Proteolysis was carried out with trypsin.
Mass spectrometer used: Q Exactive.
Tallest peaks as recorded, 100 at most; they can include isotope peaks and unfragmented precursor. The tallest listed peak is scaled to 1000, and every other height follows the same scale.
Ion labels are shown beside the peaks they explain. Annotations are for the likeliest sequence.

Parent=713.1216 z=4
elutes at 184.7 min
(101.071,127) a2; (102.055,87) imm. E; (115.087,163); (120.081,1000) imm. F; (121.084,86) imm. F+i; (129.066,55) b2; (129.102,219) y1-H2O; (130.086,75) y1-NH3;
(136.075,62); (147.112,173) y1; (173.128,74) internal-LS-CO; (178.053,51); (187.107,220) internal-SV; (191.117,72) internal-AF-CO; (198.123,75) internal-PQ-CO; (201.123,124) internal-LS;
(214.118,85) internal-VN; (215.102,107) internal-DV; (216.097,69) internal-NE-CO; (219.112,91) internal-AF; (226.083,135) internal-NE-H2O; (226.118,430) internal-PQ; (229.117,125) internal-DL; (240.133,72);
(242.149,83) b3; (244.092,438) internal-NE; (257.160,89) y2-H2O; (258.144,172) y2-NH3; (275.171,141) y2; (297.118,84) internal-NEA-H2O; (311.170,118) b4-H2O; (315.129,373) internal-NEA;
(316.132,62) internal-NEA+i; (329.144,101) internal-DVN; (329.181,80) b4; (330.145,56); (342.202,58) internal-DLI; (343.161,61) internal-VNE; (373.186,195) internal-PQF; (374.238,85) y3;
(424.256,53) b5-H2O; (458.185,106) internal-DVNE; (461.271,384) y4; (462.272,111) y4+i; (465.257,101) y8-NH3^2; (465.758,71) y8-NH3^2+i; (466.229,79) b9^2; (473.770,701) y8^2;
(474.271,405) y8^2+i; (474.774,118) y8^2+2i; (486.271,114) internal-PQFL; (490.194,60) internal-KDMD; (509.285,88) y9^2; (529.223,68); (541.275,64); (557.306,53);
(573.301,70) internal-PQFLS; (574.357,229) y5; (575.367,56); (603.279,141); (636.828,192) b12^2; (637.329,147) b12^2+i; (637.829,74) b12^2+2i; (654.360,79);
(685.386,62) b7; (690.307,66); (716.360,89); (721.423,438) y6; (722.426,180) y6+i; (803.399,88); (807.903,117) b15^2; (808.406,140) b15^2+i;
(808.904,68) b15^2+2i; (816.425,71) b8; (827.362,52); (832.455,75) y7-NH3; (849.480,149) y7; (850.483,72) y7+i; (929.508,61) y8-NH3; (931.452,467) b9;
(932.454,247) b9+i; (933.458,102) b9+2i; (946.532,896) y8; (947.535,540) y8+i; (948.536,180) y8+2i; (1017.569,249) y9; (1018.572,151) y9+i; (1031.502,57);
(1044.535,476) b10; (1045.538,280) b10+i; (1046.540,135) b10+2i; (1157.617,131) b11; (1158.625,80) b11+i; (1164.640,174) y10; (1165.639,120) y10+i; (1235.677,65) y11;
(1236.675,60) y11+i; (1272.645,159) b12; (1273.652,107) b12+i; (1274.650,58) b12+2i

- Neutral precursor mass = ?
  Neutral mass: 2848.457 Da; formula: (m/z − 1.00728) × 4.

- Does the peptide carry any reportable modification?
  Negative.

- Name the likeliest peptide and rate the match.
  AGLSLKDMDLIDVNEAFAPQFLSVQK (almost certain)

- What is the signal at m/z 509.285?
  At m/z 509.285 the ion is y9^2, which denotes the last 9 residues (APQFLSVQK), charge 2+.

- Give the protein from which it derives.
  3-ketoacyl-CoA thiolase, mitochondrial (Acaa2, Q8BWT1, Mus musculus), residues 307 to 332.

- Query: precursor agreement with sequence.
  Compared with the calculated m/z (713.1243), the error amounts to -3.8 ppm.

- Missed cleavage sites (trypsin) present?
  Number missed: 1, directly after K6.